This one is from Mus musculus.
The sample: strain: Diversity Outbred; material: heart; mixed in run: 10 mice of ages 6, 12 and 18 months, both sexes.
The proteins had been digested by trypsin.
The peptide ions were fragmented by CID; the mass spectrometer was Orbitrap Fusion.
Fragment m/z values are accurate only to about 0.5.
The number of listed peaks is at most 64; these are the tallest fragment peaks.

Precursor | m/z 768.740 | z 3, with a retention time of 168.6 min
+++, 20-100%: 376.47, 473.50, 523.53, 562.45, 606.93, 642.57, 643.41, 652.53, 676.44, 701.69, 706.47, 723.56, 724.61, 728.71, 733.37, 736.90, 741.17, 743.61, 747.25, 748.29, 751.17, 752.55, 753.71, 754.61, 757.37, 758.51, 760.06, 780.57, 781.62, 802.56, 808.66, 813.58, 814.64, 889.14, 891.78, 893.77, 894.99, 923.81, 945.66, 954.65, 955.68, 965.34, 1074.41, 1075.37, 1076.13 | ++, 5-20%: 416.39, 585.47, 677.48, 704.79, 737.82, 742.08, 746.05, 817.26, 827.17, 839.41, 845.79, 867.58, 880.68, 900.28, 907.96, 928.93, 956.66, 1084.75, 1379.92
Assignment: (+229.16)-NVFSMFEQAQIQEFK(+229.16) (confidence 0.99)
Modifications: a TMT 6/10/11-plex tag on the N-terminus and a TMT 6/10/11-plex tag on K15
Calculated mass: 2303.2026 Da
Protein: Myosin regulatory light chain 2, atrial isoform (Myl7, Q9QVP4)
Organism: Mus musculus
Peptide ends: one end was not made by the enzyme
Labelled peaks:
y1: 376.47
y2: 523.53
a3: 562.45
b8²⁺: 606.93
b9²⁺: 642.57
y3: 652.53
b10²⁺: 706.47
y4: 780.57
y4 iso1: 781.62
b5: 808.66
b12²⁺: 827.17
b13²⁺: 891.78
y5: 893.77
b14²⁺: 965.34
b7: 1084.75